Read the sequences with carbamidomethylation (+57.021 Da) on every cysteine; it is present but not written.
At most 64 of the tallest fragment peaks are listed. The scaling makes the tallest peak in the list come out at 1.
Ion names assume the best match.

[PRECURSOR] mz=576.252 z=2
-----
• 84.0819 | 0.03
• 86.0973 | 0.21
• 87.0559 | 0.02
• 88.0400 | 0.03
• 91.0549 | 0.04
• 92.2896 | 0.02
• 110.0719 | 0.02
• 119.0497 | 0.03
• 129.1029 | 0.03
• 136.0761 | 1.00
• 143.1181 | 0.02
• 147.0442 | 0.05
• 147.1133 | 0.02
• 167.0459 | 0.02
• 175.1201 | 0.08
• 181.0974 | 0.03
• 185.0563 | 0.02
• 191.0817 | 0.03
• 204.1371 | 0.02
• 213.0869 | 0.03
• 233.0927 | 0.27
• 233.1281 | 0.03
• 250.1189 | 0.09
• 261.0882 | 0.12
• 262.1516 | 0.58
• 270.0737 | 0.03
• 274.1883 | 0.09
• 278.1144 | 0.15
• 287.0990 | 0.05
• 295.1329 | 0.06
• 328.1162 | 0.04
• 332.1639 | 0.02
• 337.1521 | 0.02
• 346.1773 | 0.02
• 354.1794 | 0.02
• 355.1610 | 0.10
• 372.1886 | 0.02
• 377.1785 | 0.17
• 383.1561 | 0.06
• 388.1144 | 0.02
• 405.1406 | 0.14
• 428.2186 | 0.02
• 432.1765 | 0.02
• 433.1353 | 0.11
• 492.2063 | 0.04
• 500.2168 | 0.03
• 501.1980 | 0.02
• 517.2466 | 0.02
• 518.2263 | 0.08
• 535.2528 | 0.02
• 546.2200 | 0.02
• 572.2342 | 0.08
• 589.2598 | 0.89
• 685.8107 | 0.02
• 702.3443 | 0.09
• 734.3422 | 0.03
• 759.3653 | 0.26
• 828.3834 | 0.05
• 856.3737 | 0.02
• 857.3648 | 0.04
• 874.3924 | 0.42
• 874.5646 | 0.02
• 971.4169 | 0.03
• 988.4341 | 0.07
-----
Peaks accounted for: y1 +R 175.1201, y2 +S 262.1516, y3 +D 377.1785, y4 +D 492.2063, y5 +P 589.2598, y5++ 295.1329, y6 +I 702.3443, y7 +G 759.3653, y8 +D 874.3924, y9 +N 988.4341, b2 +YN 278.1144, y5-NH3 572.2342, y8-H2O 856.3737, y8-NH3 857.3648, y9-NH3 971.4169, b2-NH3 261.0882, b4-NH3 433.1353, b5-NH3 546.2200, a2 250.1189, int. PD 213.0869, int. NDG 287.0990, int. PDD 328.1162, immonium L/I 86.0973, immonium N 87.0559, immonium D 88.0400, immonium Y 136.0761
Peptide: YNDGIPDDSR
Assignment confidence: almost certain, 99%
Alternatives: nothing close
Mods: none | Molecular formula: C47H70N14O20 | Theoretical neutral mass: 1150.4891 Da

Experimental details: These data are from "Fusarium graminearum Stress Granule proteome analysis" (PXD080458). The sample was prepared from Fusarium graminearum. Recorded for this sample: extract: stress granule-enriched fraction. The sample was digested using trypsin. Tandem mass spectra were obtained on Q Exactive.